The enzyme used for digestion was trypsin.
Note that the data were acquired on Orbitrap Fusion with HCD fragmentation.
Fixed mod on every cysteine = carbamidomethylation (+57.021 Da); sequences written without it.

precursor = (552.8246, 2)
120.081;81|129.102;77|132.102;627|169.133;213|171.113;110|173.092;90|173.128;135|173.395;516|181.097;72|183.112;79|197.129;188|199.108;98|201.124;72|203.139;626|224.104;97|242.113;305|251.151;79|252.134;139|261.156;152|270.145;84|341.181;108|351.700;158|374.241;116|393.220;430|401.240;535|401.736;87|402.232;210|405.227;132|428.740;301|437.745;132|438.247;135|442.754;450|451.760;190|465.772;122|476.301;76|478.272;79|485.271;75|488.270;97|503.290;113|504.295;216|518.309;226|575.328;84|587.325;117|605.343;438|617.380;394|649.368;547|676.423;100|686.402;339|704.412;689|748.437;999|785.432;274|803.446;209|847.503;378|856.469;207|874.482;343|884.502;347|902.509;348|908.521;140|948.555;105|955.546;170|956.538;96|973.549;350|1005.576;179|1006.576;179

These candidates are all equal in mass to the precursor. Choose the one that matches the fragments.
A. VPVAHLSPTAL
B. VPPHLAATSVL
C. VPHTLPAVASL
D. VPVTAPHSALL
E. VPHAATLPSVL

A, peptide VPVAHLSPTAL.

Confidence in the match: 0.99
Ion assignments: 132.10 is y1+; 169.13 is a2+; 171.11 is internal VA; 173.09 is internal TA; 173.13 is internal LS-CO; 181.10 is internal PT-H2O; 183.11 is internal LS-H2O; 197.13 is b2+; 199.11 is internal PT; 201.12 is internal LS; 203.14 is y2+; 251.15 is internal HL; 252.13 is internal PTA-H2O; 270.15 is internal PTA; 401.24 is y4+; 405.23 is y8++; 442.75 is b9-H2O++; 451.76 is b9++; 476.30 is a5+; 478.27 is b10-H2O++; 488.27 is y5+; 503.29 is y10++; 504.30 is b5+; 518.31 is internal PVAHL; 605.34 is internal PVAHLS; 617.38 is b6+; 686.40 is b7-H2O+; 704.41 is b7+; 884.50 is b9-H2O+; 902.51 is b9+; 908.52 is y9+; 955.55 is b10-H2O+; 973.55 is b10+; 1005.58 is y10+; 1006.58 is y10+ isotope